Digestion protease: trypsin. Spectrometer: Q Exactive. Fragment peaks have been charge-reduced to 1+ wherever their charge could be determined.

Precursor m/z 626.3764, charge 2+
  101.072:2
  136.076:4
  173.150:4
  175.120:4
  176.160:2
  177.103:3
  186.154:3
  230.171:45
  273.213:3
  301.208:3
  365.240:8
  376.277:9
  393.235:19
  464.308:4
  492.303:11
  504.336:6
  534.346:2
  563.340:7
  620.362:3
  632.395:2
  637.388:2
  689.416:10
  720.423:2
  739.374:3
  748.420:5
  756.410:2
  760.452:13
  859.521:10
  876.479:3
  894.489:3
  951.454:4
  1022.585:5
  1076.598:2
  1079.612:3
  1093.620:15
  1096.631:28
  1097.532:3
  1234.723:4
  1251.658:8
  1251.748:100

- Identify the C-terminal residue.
  K (lysine).

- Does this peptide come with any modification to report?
  Yes, the peptide carries a TMT 6/10/11-plex tag on the N-terminus and a TMT 6/10/11-plex tag on K7.

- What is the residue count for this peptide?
  Its length is 7 residues.

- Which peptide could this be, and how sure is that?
    [+229.1629]-YVAGQQK[+229.1629]	firm, 99%

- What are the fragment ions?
  376.277: y1; 504.336: y2; 632.395: y3; 689.416: y4; 760.452: y5; 859.521: y6; 393.235: b1; 492.303: b2; 563.340: b3; 620.362: b4; 748.420: b5; 876.479: b6; 365.240: a1; 464.308: a2; 720.423: a5; 1251.748: parent; 101.072: immonium Q; 136.076: immonium Y; 230.171: tag ion

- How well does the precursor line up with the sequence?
  The error is -0.5 ppm, given a calculated m/z of 626.3767.

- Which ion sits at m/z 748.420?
  Ion: b5. m/z: 748.420. Corresponds to the first 5 residues (YVAGQ), charge 1+.

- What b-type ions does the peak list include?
  b1, b2, b3, b4, b5 and b6.